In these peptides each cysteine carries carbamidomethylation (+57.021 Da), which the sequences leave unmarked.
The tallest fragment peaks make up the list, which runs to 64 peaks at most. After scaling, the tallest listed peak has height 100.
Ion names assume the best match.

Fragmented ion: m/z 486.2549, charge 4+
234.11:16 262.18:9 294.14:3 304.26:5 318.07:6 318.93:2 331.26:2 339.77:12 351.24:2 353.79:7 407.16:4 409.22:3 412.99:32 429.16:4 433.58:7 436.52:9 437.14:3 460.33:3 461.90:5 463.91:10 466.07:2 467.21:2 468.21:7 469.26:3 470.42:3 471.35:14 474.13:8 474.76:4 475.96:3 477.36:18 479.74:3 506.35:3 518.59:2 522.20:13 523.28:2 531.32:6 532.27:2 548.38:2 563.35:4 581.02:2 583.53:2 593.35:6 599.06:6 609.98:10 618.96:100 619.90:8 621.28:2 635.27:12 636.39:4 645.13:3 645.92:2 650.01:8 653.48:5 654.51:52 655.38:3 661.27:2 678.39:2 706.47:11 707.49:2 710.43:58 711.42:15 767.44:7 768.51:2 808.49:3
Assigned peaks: 460.33 (y4) | 531.32 (y5 +A) | 618.96 (y11^2+) | 654.51 (y12^2+ +A) | 710.43 (y13^2+ +L) | 767.44 (y14^2+ +I) | 294.14 (b3 +GHV) | 409.22 (b4 +D) | 522.20 (b5 +I) | 635.27 (b6 +L) | 650.01 (b12^2+) | 609.98 (y11-H2O^2+) | 706.47 (b13^2+ or b7) | 523.28 (b5 isotope) | 532.27 (y5 isotope) | 636.39 (b6 isotope)
Sequence: GHVDILAPTVQELAALEK and a calcium ion in place of two protons (+37.947 Da), position not fixed by the fragments
Match confidence: 0.90
Source protein: ATP-dependent RNA helicase DDX1 (Ddx1, Q641Y8)
Taxon: Rattus norvegicus

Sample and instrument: The sample comes from Rattus norvegicus. The sample: strain: A10 (ATCC CRL-1476); material: aortic vascular smooth muscle cells; medium: high glucose DMEM with 10% fetal bovine serum; treatment: rabbit serum control pull-down; extract: immunoprecipitate eluate. Digestion protease: trypsin. Instrument: LTQ Orbitrap Elite (fragmentation by CID). Fragment tolerance: 0.5 m/z.